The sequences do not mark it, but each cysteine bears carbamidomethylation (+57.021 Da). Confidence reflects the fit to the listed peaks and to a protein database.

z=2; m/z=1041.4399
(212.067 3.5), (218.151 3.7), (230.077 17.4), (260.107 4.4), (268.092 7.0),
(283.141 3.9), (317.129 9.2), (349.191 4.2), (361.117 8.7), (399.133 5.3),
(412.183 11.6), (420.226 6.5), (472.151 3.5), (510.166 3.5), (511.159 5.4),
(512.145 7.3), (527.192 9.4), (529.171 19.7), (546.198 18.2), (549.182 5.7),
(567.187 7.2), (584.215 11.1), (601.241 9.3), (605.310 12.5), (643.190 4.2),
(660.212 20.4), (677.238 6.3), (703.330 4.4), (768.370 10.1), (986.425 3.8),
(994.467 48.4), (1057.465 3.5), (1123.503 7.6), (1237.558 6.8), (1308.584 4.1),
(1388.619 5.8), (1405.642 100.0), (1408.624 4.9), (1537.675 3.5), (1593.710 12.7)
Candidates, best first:
* DNMQGMPANEPEYGQAMAK (prob. 0.99)
Mods: none
Molecular formula: C85H132N24O31S3
Calculated mass: 2080.8652 Da
Intensity explained: 80%
Bond coverage: 14 of 18
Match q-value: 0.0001
Neutral mass: 2080.865 Da
Annotation: 1405.64: y13, 994.47: y9, 660.21: b6-NH3, 529.17: b5-NH3, 546.20: b5, 230.08: b2, 1593.71: y15, 605.31: y6, 412.18: PANE internal, 768.37: y7, 317.13: MQG internal, 361.12: b3, 1123.50: y10, 1237.56: y11, 420.23: y4, 677.24: b6, 1388.62: y13-NH3, 703.33: y13++, 260.11: MQ internal, 349.19: y3, 1308.58: y12, 283.14: PAN internal, 218.15: y2, 472.15: b4-NH3, 212.07: b2-H2O

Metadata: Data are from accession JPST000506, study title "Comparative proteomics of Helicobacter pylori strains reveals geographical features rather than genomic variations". The sample: organism: Helicobacter pylori. The proteins were cleaved with trypsin.